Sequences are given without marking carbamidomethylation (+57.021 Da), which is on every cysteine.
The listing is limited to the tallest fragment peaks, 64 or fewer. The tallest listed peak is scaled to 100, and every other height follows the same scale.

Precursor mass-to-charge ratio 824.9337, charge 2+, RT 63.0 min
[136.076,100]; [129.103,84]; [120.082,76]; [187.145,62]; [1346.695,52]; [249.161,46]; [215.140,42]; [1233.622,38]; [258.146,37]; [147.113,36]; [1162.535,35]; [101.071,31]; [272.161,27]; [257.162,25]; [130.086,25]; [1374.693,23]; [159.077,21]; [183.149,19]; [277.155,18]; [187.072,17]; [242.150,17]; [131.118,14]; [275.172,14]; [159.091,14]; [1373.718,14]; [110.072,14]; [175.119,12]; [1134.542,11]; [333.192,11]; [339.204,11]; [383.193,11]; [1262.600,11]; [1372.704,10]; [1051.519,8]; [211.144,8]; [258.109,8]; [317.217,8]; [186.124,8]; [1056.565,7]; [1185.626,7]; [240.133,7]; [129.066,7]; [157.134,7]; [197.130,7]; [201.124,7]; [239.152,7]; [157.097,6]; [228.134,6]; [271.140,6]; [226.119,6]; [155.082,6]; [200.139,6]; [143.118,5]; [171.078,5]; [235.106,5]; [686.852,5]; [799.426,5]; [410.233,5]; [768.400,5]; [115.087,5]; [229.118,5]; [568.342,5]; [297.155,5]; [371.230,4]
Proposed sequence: LYSTQEISAFVLQK with a sodium ion in place of a proton (+21.982 Da); the site is not settled
Match probability: 40%
Neutral mass: 1647.853 Da
What each peak is: imm Q (101.071), imm F (120.082), y1-H2O (129.103), y1-NH3 (130.086), imm Y (136.076), y1 (147.113), a2 (249.161), y2-H2O (257.162), y2-NH3 (258.146), internal ISA (272.161), y2 (275.172), b2 (277.155), y3-NH3 (371.230), y12^2 (686.852), y13^2 (768.400), y9 (1056.565), a10 (1134.542), b10 (1162.535), a12 (1346.695), y12 (1372.704), y12 isotope (1373.718), b12 (1374.693)

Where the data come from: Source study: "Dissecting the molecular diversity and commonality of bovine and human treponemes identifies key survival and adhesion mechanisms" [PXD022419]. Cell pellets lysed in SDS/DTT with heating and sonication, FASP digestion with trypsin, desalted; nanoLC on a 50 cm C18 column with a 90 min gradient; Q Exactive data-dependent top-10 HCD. Sample conditions: material: cell pellet. Digestion: trypsin. Measured on Q Exactive.